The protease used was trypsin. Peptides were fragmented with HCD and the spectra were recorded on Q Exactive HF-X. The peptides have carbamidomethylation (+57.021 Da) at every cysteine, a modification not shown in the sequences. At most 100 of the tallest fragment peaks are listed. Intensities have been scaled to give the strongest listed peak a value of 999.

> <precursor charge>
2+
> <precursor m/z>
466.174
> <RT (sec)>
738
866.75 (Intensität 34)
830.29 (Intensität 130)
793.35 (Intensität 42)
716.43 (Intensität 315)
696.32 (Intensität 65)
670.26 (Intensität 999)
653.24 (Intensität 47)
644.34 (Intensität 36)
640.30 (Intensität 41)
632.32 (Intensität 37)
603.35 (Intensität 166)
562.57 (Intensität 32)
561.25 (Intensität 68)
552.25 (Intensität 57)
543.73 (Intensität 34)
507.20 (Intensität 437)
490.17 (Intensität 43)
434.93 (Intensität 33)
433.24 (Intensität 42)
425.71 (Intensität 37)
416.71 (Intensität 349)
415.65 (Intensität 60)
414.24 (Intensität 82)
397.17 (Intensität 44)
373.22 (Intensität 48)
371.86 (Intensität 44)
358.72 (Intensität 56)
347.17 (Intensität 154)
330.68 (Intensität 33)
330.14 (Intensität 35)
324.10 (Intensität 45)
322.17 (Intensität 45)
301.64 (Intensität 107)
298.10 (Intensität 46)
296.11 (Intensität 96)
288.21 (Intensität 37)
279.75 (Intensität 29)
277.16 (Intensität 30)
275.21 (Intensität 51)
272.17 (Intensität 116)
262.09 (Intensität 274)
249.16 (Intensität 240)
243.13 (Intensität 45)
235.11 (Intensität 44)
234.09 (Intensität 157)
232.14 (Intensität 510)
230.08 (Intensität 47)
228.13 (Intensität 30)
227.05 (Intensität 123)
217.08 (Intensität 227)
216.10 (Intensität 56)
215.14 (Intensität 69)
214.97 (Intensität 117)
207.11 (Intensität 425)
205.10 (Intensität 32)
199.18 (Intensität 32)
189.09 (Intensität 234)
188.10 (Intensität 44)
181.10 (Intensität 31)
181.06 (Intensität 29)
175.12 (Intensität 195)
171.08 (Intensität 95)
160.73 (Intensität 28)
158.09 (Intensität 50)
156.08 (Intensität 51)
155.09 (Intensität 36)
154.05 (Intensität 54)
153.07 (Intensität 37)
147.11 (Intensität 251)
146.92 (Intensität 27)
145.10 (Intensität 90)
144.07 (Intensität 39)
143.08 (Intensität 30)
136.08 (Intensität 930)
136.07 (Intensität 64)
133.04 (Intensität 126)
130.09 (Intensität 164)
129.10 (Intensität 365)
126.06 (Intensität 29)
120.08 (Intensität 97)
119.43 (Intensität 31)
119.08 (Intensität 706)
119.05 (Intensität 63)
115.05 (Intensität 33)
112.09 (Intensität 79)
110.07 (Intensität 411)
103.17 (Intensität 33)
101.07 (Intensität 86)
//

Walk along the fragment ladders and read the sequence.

Precursor record: m/z 466.174 | charge 2+ | neutral mass 930.333 Da.

Reading the y ions from the C-terminus, with water plus a proton (19.018) as the start:
y1 175.12: +156.10 = R
y2 232.14: +57.02 = G
y3 347.17: +115.03 = D
y4 507.20: +160.03 = C(+57.02)
y5 670.26: +163.06 = Y
y6 830.29: +160.03 = C(+57.02)
Going from the last y ion to the whole peptide (MH+): 101.05 = T

We match the spectrum to TCYCDGR, calculated mass 930.332 Da.

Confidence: near certain
Matched peaks: 112.09 -> R-NH3 immonium, 133.04 -> C(cam) immonium, 136.08 -> Y immonium, 158.09 -> y_1-NH3, 175.12 -> y_1, 232.14 -> y_2, 234.09 -> a_2, 262.09 -> b_2, 330.14 -> y_3-NH3, 347.17 -> y_3, 415.65 -> y_6++, 490.17 -> y_4-NH3, 507.20 -> y_4, 653.24 -> y_5-NH3, 670.26 -> y_5, 830.29 -> y_6